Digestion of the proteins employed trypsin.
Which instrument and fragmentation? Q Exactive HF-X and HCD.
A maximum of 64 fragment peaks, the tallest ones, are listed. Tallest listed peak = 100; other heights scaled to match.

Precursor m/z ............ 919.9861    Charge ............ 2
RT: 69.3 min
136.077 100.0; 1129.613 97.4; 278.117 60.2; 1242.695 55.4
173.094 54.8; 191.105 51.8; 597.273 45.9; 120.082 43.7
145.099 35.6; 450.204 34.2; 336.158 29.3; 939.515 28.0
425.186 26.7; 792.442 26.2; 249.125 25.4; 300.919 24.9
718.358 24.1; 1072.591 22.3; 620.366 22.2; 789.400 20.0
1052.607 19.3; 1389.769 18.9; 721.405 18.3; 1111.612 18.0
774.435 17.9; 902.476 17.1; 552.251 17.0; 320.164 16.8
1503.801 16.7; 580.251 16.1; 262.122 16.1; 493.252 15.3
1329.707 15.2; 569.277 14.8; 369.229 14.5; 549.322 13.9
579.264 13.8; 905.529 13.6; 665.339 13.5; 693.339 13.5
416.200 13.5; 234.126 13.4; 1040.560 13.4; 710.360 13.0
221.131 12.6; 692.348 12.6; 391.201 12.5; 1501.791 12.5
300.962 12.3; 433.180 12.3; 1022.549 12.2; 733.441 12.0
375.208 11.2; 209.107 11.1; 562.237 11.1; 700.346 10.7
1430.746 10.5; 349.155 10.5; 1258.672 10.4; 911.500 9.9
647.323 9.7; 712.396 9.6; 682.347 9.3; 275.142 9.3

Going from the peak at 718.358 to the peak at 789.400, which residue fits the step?
The interval measures 71.042 and matches alanine (A), residue mass 71.037.

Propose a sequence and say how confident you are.
TAYNFLGGLLAHATAFTA
How sure: near certain

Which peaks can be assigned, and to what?
y2+ +TA	191.105
y7+	718.358
y8+ +A	789.400
y9+ +L	902.476
y11+ +GL	1072.591
y12+ +G	1129.613
y13+ +L	1242.695
y14+ +F	1389.769
y15+ +N	1503.801
b2+ +TA	173.094
b3+ +Y	336.158
b4+ +N	450.204
b5+ +F	597.273
b6+ +L	710.360
b12+	1258.672
b13+ +A	1329.707
b14+ +T	1430.746
b15+ +A	1501.791
y3-H2O+	320.164
y4-H2O+	391.201
y7-H2O+	700.346
y12-H2O+	1111.612
b4-NH3+	433.180
b5-H2O+	579.264
b5-NH3+	580.251
b6-H2O+	692.348
b6-NH3+	693.339
a2+	145.099
a5+	569.277
int(AH)	209.107
int(FT-CO)	221.131
int(NF-CO)	234.126
int(FT)	249.125
int(NF)	262.122
int(YN)	278.117
int(AYN)	349.155
int(NFL)	375.208
int(YNF)	425.186
immonium F	120.082
immonium Y	136.077

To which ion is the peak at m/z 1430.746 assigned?
m/z 1430.746 corresponds to b14+, i.e. the first 14 residues (TAYNFLGGLLAHAT), charge 1+.

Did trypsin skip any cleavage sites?
No missed cleavages.